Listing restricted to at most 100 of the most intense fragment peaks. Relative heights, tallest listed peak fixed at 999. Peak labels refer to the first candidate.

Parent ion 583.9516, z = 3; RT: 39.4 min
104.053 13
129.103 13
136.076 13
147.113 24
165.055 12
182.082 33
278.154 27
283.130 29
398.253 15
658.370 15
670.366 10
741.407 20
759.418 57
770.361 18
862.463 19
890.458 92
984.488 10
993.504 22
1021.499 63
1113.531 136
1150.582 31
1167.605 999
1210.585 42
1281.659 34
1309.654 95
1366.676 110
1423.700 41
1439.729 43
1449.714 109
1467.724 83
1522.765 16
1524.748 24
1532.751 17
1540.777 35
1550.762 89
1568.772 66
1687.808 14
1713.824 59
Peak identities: {"182.082": "y1", "283.130": "y2", "670.366": "b5", "984.488": "b8", "1113.531": "b9", "1210.585": "b10", "1309.654": "b11", "1366.676": "b12", "1467.724": "b13", "1568.772": "b14", "1449.714": "b13-H2O", "1550.762": "b14-H2O", "1281.659": "a11", "1439.729": "a13", "1540.777": "a14", "136.076": "immonium Y"}
Call: RLREDENAEPVGTTY - 0.99
Mods: none
Backbone bonds with an ion: 8 of 14
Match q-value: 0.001
Precursor neutral mass: 1748.833 Da
Likely interfering peptide: RQIPYTMMK, 2+, precursor 584.30. Ions: y1 147.113, y2 278.154, b3 398.253, b5 658.370, b6 759.418, y6 770.361, b7 890.458, b8 1021.499

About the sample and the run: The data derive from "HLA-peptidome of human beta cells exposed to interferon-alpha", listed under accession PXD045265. The sample was prepared from Homo sapiens. Sample details: strain: ECN90 beta-cell line; material: pancreatic beta cells; treatment: interferon-alpha; fraction: odd HPLC fractions pool. There was no protease digestion in this experiment. Recorded on Q Exactive HF.